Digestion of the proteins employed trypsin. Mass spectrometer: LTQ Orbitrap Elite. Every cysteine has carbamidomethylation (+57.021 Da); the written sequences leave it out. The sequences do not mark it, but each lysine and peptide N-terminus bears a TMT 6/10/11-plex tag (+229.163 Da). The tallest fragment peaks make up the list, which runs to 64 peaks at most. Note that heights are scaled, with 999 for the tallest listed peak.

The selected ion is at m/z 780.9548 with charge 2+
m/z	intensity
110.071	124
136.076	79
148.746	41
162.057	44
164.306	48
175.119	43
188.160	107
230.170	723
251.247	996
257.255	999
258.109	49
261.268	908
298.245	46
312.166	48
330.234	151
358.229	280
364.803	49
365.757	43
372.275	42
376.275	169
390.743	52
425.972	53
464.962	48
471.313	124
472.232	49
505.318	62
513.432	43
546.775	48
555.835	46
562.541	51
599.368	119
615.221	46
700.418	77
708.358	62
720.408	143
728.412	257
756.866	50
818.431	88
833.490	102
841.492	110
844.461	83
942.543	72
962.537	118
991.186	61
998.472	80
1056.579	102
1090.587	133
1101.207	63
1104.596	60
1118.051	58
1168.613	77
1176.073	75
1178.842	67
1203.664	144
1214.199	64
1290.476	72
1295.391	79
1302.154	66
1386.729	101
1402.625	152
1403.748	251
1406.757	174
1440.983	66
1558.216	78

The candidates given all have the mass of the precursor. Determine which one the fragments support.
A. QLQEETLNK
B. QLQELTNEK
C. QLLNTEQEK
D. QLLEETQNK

B, namely QLQELTNEK.

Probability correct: 99%
Fragment assignments:
230.17	tag ion
358.23	b1
728.41	b4
376.28	y1
330.23	a1
1203.66	y8
720.41	y4
1090.59	y7
471.31	b2
599.37	b3
962.54	y6
841.49	b5
1056.58	b7
833.49	y5
700.42	a4
1168.61	b8-NH3
942.54	b6
505.32	y2